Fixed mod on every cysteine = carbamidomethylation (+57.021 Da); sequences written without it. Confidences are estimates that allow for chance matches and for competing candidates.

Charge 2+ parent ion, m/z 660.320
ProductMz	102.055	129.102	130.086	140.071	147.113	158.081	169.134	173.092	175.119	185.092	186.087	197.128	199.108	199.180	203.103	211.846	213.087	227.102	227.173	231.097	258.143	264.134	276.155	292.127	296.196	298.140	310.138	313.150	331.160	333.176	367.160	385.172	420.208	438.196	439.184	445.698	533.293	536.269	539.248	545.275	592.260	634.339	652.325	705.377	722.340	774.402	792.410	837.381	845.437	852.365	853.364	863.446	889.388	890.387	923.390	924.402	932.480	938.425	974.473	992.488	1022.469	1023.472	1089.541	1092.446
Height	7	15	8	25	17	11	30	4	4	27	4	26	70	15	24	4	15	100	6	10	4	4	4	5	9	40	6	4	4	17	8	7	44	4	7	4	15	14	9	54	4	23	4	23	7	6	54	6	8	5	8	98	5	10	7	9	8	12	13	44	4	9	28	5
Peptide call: ETPEASATISGEK
Confidence: near certain, 99%
PTMs: none
Formula: C54H90N14O24
Theoretical neutral mass: 1318.6252 Da
Intensity explained: 72%
Bond coverage: 11 of 12
Residues the ladder does not order: E1-T2
Peaks accounted for: [(147.113, "y1"), (276.155, "y2"), (333.176, "y3"), (420.208, "y4"), (533.293, "y5"), (634.339, "y6"), (705.377, "y7"), (792.410, "y8"), (863.446, "y9"), (992.488, "y10"), (1089.541, "y11"), (545.275, "y11^2+"), (231.097, "b2"), (129.102, "y1-18"), (130.086, "y1-17"), (258.143, "y2-18"), (774.402, "y8-18"), (845.437, "y9-18"), (974.473, "y10-18"), (536.269, "y11-18^2+"), (213.087, "b2-18"), (310.138, "b3-18"), (439.184, "b4-18"), (102.055, "a1"), (203.103, "a2"), (173.092, "int. AT"), (199.108, "int. TP"), (227.102, "int. PE"), (298.140, "int. PEA"), (331.160, "int. ASAT"), (385.172, "int. PEAS")]

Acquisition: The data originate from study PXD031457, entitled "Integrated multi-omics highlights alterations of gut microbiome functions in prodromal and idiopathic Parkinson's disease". Sample details: organism: human gut metagenome; material: feces. Protease: trypsin. Acquisition was done on Q Exactive HF.